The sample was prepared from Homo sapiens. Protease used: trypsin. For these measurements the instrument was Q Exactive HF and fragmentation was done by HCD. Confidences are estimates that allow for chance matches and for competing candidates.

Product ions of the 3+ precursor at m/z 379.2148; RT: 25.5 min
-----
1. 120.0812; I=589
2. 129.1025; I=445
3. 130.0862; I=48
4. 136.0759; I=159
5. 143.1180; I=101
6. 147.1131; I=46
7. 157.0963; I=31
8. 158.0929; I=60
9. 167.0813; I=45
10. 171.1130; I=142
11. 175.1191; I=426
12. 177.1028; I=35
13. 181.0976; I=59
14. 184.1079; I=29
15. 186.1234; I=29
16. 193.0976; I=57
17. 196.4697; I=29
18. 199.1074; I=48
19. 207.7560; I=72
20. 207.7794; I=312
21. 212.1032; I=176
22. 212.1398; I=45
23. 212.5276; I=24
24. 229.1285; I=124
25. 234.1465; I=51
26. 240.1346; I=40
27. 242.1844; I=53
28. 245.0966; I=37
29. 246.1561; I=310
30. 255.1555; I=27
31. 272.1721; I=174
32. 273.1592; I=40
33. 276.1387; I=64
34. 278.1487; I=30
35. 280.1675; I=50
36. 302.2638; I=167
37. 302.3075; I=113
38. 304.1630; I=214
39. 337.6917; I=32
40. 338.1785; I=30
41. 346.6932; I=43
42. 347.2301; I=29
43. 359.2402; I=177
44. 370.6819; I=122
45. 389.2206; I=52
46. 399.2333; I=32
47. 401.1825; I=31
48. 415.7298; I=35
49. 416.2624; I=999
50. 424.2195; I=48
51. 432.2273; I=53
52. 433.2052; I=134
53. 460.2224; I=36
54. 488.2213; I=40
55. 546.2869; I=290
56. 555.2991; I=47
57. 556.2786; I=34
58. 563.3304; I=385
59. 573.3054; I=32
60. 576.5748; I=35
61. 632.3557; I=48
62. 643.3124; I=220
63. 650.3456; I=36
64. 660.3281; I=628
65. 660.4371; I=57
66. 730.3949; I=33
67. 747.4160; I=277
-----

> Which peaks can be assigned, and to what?
y4 = 416.2624 | F immonium = 120.0812 | y1 = 175.1191 | y5 = 563.3304 | y2 = 246.1561 | y7 = 747.4160 | y3 = 359.2402 | internal GL = 171.1130 | y2-NH3 = 229.1285 | internal GL-CO = 143.1180 | internal KM(ox) = 276.1387 | y1-NH3 = 158.0929 | b2 = 242.1844 | b3 = 389.2206 | y6-H2O = 632.3557 | b5-H2O = 555.2991 | internal M(ox)P = 245.0966 | internal KM(ox)PS = 460.2224 | b5-NH3 = 556.2786 | y7-NH3 = 730.3949 | b5 = 573.3054 | y4-NH3 = 399.2333 | b5-H2O 2+ = 278.1487

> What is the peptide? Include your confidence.
LKM(ox)PSFGLAR [0.99]

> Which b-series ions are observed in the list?
b2, b3 and b5.

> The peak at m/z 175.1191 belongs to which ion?
m/z 175.1191 represents y1, namely the last residue (R), charge 1+.

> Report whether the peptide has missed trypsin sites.
Total missed: 1 (after K2).